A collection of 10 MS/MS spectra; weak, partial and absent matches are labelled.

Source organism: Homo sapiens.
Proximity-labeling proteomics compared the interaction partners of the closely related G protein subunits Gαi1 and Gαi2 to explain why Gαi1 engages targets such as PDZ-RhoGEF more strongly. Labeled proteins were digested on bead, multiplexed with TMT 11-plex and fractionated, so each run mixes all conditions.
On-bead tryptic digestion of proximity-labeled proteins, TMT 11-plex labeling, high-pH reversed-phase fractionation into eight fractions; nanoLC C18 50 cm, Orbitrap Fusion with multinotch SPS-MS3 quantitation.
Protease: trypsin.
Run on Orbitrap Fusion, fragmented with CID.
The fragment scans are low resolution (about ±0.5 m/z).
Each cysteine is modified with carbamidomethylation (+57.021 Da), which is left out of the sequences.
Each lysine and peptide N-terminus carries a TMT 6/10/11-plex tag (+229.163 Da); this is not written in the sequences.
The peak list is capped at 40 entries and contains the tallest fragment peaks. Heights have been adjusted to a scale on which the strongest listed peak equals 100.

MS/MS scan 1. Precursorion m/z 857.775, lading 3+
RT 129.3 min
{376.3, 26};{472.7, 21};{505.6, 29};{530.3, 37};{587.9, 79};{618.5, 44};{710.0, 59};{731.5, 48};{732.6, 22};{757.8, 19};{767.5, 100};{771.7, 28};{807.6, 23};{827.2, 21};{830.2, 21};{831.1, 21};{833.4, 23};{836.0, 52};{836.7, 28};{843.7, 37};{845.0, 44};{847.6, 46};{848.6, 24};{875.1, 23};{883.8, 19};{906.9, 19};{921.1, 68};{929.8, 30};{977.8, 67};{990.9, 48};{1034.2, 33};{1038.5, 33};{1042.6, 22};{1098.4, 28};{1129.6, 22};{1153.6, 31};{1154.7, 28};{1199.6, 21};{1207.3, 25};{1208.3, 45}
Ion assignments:
m/z 767.5: b9++
m/z 587.9: b6++
m/z 921.1: b11++
m/z 977.8: b12++
m/z 710.0: b8++
m/z 731.5: y4
m/z 847.6: b10++
m/z 618.5: y3
m/z 530.3: b5++
m/z 1034.2: b13++
m/z 1038.5: y6
m/z 1153.6: y7
m/z 1154.7: y7 isotope
m/z 1098.4: b14++
m/z 376.3: y1
m/z 1042.6: b5-NH3
m/z 732.6: y4 isotope
m/z 472.7: b4++
Ranking:
#1 LKDEDDEDDCFILEK, probability 99%

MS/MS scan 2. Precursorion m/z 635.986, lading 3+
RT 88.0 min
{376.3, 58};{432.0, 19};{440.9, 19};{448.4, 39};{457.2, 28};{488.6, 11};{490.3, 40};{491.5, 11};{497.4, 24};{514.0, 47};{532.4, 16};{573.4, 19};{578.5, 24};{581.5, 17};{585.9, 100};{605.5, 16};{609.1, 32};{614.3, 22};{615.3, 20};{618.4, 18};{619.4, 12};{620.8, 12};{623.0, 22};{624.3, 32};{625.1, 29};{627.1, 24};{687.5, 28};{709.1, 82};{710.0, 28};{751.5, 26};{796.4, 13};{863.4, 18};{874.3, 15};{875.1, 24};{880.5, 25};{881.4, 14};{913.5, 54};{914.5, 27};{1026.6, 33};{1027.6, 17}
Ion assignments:
m/z 709.1: b10++
m/z 376.3: y1
m/z 913.5: b6
m/z 514.0: b7++
m/z 490.3: y2
m/z 448.4: b6-H2O++
m/z 1026.6: b7
m/z 457.2: b6++
m/z 914.5: b6 isotope
m/z 751.5: y4
m/z 880.5: y5
m/z 497.4: y6++
m/z 578.5: b8++
m/z 440.9: y5++
m/z 863.4: y5-NH3
m/z 1027.6: b7 isotope
m/z 581.5: y8-H2O++
m/z 881.4: y5 isotope
m/z 796.4: b5-H2O
m/z 491.5: y2 isotope
Ranking:
#1 SSYCSVIENM[Oxidation]NK, probability 90%

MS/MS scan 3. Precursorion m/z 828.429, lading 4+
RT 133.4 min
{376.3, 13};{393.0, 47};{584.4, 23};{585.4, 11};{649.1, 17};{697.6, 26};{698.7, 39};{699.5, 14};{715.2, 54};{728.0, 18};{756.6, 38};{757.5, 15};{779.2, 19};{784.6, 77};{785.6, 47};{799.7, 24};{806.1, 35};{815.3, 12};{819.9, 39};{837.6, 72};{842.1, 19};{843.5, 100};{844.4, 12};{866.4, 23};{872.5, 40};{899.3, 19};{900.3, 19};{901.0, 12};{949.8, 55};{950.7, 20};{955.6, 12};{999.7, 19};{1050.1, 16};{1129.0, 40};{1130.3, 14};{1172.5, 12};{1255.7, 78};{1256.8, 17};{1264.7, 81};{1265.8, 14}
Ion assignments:
m/z 843.5: y24+++
m/z 784.6: b5
m/z 949.8: y17++
m/z 393.0: b5++
m/z 785.6: b5 isotope
m/z 872.5: y25+++
m/z 1129.0: y21++
m/z 756.6: y13++ or a5
m/z 806.1: y14++
m/z 697.6: b4
m/z 584.4: b3
m/z 899.3: y16++
m/z 842.1: b15-H2O++
m/z 728.0: y12++ or y20-H2O+++
m/z 1172.5: y22++
Ranking:
#1 LLQISPSSGTTVTSVVGFSCDGM[Oxidation]RPEAIR, probability 90%

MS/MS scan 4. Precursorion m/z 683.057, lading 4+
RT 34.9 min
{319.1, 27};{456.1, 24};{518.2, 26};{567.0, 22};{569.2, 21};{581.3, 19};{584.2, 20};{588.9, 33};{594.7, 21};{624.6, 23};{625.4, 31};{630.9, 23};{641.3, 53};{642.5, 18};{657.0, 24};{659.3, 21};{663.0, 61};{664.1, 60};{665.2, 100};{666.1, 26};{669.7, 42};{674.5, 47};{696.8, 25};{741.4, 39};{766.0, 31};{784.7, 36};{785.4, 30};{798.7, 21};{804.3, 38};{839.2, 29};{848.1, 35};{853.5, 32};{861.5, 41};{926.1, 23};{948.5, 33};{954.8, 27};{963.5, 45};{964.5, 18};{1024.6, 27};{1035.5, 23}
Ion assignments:
m/z 641.3: y6
m/z 963.5: b18++
m/z 669.7: y13++
m/z 861.5: y8
m/z 741.4: y15++
m/z 804.3: y7
m/z 784.7: y16++
m/z 848.1: b15++
m/z 948.5: y9
m/z 853.5: y17++
m/z 1024.6: b8
m/z 319.1: y3
m/z 696.8: b12++
m/z 456.1: y4
m/z 1035.5: y10
m/z 926.1: b17-H2O++
m/z 659.3: b5-NH3 or b11-H2O++
m/z 584.2: y5
m/z 581.3: b9++
m/z 642.5: y6 isotope
Ranking:
#1 SGQSSYGQHSSGSSQSSGYGQHGSR, probability 99%

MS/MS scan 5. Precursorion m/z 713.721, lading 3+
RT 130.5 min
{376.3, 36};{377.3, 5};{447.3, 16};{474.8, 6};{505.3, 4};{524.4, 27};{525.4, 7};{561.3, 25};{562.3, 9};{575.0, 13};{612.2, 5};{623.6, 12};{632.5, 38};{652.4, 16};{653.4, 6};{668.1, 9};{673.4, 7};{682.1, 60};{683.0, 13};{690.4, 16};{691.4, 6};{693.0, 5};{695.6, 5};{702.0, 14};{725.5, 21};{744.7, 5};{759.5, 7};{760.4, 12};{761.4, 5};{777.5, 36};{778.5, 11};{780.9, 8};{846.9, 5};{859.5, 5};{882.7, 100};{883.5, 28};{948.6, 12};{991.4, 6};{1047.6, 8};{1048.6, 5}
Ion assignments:
m/z 882.7: b14++
m/z 682.1: b10++
m/z 632.5: b9++
m/z 777.5: y5
m/z 376.3: y1
m/z 524.4: b7++
m/z 561.3: y3
m/z 725.5: b11++
m/z 447.3: y2
m/z 652.4: b3
m/z 690.4: y4
m/z 575.0: b8++
m/z 623.6: b9-H2O++
m/z 760.4: y5-NH3
m/z 948.6: b6
m/z 778.5: y5 isotope
m/z 562.3: y3 isotope
m/z 1047.6: b7
m/z 780.9: b12-H2O++
m/z 759.5: y5-H2O
m/z 691.4: y4 isotope
m/z 653.4: b3 isotope
m/z 761.4: y5-NH3 isotope
m/z 846.9: b13++
m/z 744.7: y12++
m/z 859.5: y6-NH3
m/z 1048.6: b7 isotope
m/z 505.3: b2
Ranking:
#1 FQFPAQVTDVSENAK, probability 99%

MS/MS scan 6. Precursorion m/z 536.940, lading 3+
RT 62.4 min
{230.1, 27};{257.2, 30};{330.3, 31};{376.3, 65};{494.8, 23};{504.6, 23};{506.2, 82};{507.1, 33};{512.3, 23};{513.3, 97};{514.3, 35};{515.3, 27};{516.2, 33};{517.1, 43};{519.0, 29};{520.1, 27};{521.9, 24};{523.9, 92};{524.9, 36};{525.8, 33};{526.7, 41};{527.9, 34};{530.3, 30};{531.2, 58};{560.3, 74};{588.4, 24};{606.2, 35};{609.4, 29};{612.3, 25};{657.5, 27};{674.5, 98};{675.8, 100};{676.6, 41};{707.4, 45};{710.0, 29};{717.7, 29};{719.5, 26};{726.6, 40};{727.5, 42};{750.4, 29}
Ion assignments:
m/z 513.3: y2
m/z 376.3: y1
m/z 531.2: precursor-H2O+++
m/z 514.3: y2 isotope
m/z 750.4: b5
m/z 612.3: y3
Ranking:
#1 GMTCASCVHK, probability 98%

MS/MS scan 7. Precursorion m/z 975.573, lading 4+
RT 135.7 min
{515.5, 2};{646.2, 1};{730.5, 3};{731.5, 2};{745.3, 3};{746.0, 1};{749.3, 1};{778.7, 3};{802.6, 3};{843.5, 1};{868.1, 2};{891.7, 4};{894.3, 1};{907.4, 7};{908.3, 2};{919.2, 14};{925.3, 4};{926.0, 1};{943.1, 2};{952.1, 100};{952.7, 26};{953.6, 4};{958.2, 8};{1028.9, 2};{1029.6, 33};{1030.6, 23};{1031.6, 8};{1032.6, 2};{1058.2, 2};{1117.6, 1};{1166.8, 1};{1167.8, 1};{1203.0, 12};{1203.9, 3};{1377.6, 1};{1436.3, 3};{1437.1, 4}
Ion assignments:
m/z 1029.6: y7
m/z 1030.6: y7 isotope
m/z 730.5: y4
m/z 745.3: b13++
m/z 515.5: y7++
Ranking:
#1 EPVRAPAVAVAPTPVQPPIIVAPVATVPAMPQEK, probability 60%

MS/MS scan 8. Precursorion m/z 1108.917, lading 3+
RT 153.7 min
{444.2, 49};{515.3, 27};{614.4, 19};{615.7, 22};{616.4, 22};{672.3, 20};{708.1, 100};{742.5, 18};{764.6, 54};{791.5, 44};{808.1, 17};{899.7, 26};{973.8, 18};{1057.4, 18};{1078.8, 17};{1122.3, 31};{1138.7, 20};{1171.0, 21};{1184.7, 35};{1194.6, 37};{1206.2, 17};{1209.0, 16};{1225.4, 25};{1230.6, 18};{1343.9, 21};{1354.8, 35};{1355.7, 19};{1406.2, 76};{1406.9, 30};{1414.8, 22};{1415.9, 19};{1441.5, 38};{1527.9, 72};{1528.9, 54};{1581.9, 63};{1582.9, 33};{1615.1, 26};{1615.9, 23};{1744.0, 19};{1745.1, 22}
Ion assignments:
m/z 708.1: b11++
m/z 1406.2: b23++
m/z 1527.9: b12
m/z 1581.9: y14
m/z 764.6: b12++
m/z 1528.9: b12 isotope
m/z 444.2: y4
m/z 791.5: y14++
m/z 1441.5: b24++
m/z 1582.9: y14 isotope
m/z 515.3: y5
m/z 1615.1: b13
m/z 899.7: y16++
m/z 1615.9: b13 isotope
m/z 1745.1: b14 isotope
m/z 1414.8: b11
m/z 1343.9: b10
m/z 1744.0: b14
m/z 614.4: y6
m/z 1415.9: b11 isotope
m/z 1230.6: b9
m/z 742.5: y7
m/z 808.1: b13++
Ranking:
#1 M[Oxidation]ALDALLQEIALSEPQLCEVLQVAGPDR, probability 90%

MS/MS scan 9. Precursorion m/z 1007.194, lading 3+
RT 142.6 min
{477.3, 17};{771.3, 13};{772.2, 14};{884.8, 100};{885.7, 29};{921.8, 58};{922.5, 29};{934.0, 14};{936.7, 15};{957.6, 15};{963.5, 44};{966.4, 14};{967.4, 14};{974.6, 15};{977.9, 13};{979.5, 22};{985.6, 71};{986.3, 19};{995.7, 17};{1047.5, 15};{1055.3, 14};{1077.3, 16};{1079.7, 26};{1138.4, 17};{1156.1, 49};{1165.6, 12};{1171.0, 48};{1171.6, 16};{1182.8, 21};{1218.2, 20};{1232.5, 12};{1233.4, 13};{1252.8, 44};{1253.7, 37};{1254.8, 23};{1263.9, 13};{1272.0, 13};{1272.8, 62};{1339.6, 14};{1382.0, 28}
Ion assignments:
m/z 884.8: b14++
m/z 1171.0: b9
m/z 1252.8: y8
m/z 1253.7: y8 isotope
m/z 979.5: y6
m/z 477.3: y2
m/z 771.3: b12++
m/z 1165.6: y7
Ranking:
#1 ALSEGCPLLEQLNISWCDQVTK, probability 60%

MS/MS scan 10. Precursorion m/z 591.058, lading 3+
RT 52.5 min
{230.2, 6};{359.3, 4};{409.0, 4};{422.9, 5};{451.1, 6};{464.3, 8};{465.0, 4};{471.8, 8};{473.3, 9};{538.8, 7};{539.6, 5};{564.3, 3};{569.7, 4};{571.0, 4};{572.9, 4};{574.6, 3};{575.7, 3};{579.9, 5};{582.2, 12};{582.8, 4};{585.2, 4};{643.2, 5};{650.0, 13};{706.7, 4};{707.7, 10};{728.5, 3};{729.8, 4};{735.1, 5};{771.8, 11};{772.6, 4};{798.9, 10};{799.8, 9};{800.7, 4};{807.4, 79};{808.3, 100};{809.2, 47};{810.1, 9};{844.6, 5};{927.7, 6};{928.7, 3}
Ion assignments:
m/z 650.0: b5++
m/z 473.3: y2
m/z 471.8: b4++ or y6+++
m/z 464.3: y4++
m/z 927.7: y4
m/z 422.9: b3++
m/z 643.2: y5++
m/z 844.6: b3
m/z 585.2: precursor-H2O+++
m/z 928.7: y4 isotope
Ranking:
#1 EQKPKPK, probability 90%